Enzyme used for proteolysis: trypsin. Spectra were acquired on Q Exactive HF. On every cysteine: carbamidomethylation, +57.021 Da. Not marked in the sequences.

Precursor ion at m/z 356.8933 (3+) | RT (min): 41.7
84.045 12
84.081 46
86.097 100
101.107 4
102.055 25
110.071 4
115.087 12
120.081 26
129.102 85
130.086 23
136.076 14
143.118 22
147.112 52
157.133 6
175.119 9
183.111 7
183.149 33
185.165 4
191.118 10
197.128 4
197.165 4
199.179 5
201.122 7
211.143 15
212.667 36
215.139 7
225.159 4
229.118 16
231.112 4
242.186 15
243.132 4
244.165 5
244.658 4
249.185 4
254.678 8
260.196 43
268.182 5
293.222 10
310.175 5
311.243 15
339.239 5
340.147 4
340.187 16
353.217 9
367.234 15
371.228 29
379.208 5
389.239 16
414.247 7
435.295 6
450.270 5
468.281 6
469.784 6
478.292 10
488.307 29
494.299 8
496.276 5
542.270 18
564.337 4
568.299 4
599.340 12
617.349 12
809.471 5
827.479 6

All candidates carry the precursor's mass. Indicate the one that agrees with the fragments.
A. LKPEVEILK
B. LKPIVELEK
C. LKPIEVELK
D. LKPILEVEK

Select C (LKPIEVELK).

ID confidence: very strong
Matched peaks: 147.112 = y1, 260.196 = y2, 389.239 = y3, 488.307 = y4, 244.658 = y4++, 617.349 = y5, 827.479 = y7, 414.247 = y7++, 478.292 = y8++, 242.186 = b2, 339.239 = b3, 809.471 = b7, 129.102 = y1-H2O, 130.086 = y1-NH3, 371.228 = y3-H2O, 599.340 = y5-H2O, 469.784 = y8-NH3++, 225.159 = b2-NH3, 435.295 = b4-NH3, 564.337 = b5-NH3, 311.243 = a3, 183.149 = internal PI-CO, 201.122 = internal EV-CO, 211.143 = internal PI, 215.139 = internal IE-CO, 229.118 = internal EV, 243.132 = internal IE, 340.187 = internal PIE, 468.281 = internal KPIE, 568.299 = internal PIEVE, 84.045 = Imm-E-H2O, 84.081 = Imm-K-NH3, 86.097 = Imm-L/I, 101.107 = Imm-K, 102.055 = Imm-E